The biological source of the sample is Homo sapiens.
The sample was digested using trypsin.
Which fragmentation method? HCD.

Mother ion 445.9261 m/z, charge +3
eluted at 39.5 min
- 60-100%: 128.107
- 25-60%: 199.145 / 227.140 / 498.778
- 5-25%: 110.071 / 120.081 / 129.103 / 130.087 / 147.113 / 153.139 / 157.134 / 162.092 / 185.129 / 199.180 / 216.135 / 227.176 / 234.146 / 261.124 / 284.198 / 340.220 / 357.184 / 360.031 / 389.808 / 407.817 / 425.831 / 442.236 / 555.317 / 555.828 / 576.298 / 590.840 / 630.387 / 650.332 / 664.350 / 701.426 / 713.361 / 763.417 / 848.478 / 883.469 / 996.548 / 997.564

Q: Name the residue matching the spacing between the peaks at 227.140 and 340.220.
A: With a residue mass of 113.084, leucine or isoleucine (L/I) matches the gap of 113.080.

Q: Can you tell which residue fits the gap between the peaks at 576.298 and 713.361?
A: gap=137.063; residue=histidine (H); residue mass=137.059

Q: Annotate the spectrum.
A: 147.113 y1, 234.146 y2, 576.298 y5, 713.361 y6, 357.184 y6++, 883.469 y8, 442.236 y8++, 996.548 y9, 498.778 y9++, 555.317 y10++, 590.840 y11++, 227.140 b2, 340.220 b3, 129.103 y1-H2O, 130.087 y1-NH3, 216.135 y2-H2O, 128.107 a1, 199.145 a2, 157.134 internal AI-CO, 185.129 internal AI, 199.180 internal IL-CO, 227.176 internal IL, 284.198 internal ILG, 110.071 imm H

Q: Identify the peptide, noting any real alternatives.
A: (+42.01)-LAILGIHNEVSK
Match confidence: 99%
Other contenders: none

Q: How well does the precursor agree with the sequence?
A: Taking 445.9259 as the calculated m/z, the error equals +0.5 ppm.

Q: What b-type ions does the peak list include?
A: b2 and b3.

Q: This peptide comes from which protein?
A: Alpha-actinin-1 (ACTN1, P12814), residues 566 to 577.